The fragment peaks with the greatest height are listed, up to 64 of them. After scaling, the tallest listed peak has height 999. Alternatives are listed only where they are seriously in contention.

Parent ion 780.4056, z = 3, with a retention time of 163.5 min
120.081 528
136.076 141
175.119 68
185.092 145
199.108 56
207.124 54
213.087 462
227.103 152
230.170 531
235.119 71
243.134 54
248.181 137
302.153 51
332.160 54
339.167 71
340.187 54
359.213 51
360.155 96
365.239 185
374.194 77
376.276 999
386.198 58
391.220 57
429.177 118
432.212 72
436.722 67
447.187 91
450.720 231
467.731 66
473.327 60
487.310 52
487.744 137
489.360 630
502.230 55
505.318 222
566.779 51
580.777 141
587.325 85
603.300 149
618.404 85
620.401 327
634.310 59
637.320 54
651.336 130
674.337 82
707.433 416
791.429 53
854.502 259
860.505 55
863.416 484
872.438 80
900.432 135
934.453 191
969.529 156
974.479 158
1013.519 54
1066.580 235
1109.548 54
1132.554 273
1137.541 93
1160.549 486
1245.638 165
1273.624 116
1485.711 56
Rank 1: (ac)-AFPHRPDAPELPDFSMLK(tmt) (99%)
Matched intensity: 74%; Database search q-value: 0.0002; Protein match: Vacuolar protein sorting-associated protein 33B (VPS33B, Q9H267); Position in protein: 2-19; Organism: Homo sapiens
Explained peaks: 376.276 y1; 489.360 y2; 230.170 intact tag; 120.081 F immonium; 1160.549 b10; 863.416 b7; 213.087 PD internal; 707.433 y4; 620.401 y3; 1132.554 a10; 854.502 y5; 1066.580 y7; 934.453 b8; 1245.638 a11; 969.529 y6; 227.103 PE internal; 603.300 PHRPD internal; 185.092 PD-CO internal; 580.777 b10(2+); 651.336 b5; 1273.624 b11; 360.155 PDF internal; 447.187 PDFS internal; 674.337 PHRPDA internal; 432.212 b7(2+); 235.119 PH internal; 467.731 b8(2+); 634.310 b5-NH3; 391.220 PHR internal; 199.108 PE-CO internal; 1485.711 b13; 243.134 EL internal; 340.187 PEL internal; 637.320 b11(2+); 207.124 PH-CO internal

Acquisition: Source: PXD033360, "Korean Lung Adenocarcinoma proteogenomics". The analysed material came from Homo sapiens. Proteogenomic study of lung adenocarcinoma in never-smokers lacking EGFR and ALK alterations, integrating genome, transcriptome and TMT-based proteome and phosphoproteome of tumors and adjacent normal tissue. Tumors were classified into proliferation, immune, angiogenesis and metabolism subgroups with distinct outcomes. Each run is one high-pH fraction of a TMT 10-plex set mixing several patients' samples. Conditions of this sample: material: lung tissue; clinical group: never-smoker lung adenocarcinoma without EGFR or ALK alteration; extract: tryptic peptides, high-pH reversed-phase fraction, global proteome; fraction: 16. Proteolysis: trypsin. Spectra from Q Exactive, fragmentation method HCD.